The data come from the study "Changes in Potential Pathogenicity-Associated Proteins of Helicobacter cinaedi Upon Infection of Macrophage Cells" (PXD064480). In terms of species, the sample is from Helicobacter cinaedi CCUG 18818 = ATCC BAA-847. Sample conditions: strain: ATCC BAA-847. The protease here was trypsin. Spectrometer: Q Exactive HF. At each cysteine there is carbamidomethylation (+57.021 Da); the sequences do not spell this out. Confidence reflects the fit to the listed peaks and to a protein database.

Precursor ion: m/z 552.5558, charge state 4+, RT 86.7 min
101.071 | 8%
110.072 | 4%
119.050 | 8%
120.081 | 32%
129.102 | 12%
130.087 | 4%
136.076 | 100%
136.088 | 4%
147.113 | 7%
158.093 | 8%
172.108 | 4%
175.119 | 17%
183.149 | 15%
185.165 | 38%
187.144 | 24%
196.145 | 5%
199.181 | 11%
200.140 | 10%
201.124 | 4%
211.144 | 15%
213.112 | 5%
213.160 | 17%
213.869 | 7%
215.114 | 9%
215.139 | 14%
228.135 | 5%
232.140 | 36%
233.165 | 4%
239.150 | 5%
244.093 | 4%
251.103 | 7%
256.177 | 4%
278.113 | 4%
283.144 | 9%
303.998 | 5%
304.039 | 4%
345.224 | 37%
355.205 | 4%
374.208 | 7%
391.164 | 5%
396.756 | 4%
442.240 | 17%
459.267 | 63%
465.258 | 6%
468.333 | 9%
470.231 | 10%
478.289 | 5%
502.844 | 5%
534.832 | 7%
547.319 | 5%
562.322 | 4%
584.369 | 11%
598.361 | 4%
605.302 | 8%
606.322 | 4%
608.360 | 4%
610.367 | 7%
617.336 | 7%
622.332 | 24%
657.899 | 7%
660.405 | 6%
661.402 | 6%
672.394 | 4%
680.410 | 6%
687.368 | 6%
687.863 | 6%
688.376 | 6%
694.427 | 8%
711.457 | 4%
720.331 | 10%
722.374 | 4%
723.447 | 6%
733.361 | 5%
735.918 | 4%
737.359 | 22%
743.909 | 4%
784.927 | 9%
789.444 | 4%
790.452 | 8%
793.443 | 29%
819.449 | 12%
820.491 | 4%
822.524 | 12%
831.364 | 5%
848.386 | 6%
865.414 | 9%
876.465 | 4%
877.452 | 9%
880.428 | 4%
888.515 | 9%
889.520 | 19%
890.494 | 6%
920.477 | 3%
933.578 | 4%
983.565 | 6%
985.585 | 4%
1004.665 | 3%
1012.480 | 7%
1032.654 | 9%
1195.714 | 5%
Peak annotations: y1 175.119, y2 232.140, y3 345.224, y4 459.267, y5 622.332, y6 737.359, y7 865.414, y8 1012.480, b2 213.160, b4 468.333, b6 694.427, b7 822.524, b9 1032.654, b10 1195.714, b10²⁺ 598.361, b12²⁺ 735.918, b13²⁺ 793.443, y1-NH3 158.093, y2-NH3 215.114, y4-NH3 442.240, y5-NH3 605.302, y6-NH3 720.331, y7-NH3 848.386, b13-NH3²⁺ 784.927, a2 185.165, a9 1004.665, internal PL-CO 183.149, internal NL-CO 200.140, internal PL 211.144, internal NL 228.135, internal QD 244.093, internal VR 256.177, internal YN 278.113, internal PLY 374.208, internal FQD 391.164, Imm-Q 101.071, Imm-F 120.081, Imm-Y 136.076
Suggested sequence: VLVRPEKPLYFQDYNLGR
Confidence: firm
Close rivals: -
Modified residues: none
Chemical formula: C103H159N27O27
Precursor mass error: +1.9 ppm
Matched intensity: 61%
Cleavages seen: 13 of 17
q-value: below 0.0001
Taxon: Helicobacter cinaedi
Measured neutral mass: 2206.194 Da
Order not fixed by the main ion series: V1-L2, V3-R4, P5-E6, P8-L9
Probably co-isolated: TIVELSTLAR, charge 2, m/z 551.83; its peaks: b2 215.139, y5 547.319, y6 660.405, y7 789.444, y8 888.515